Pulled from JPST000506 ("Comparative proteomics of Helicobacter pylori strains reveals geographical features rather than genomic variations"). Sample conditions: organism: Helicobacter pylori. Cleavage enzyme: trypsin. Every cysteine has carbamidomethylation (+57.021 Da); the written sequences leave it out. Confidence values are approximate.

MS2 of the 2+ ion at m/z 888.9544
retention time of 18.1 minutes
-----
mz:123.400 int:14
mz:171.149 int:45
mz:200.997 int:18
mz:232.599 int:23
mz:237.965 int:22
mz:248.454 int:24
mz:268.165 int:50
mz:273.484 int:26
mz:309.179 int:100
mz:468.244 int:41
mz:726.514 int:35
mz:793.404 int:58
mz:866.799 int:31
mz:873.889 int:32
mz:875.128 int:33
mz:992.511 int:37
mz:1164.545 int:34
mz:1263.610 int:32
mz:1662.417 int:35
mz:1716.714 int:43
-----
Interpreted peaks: 468.244 y4, 793.404 y7 +PVE, 992.511 y9 +AQ, 1164.545 y11 +GD, 1263.610 y12 +V, 268.165 b3-H2O, 171.149 a2
Peptide matches:
1. VVSVEVGDAQPVEYGTK, strong, 90%
Mods: none
Chemical formula: C78H125N19O28
Calculated monoisotopic mass: 1775.8941 Da
Precursor error: +0.1 ppm
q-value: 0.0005
Precursor neutral mass: 1775.894 Da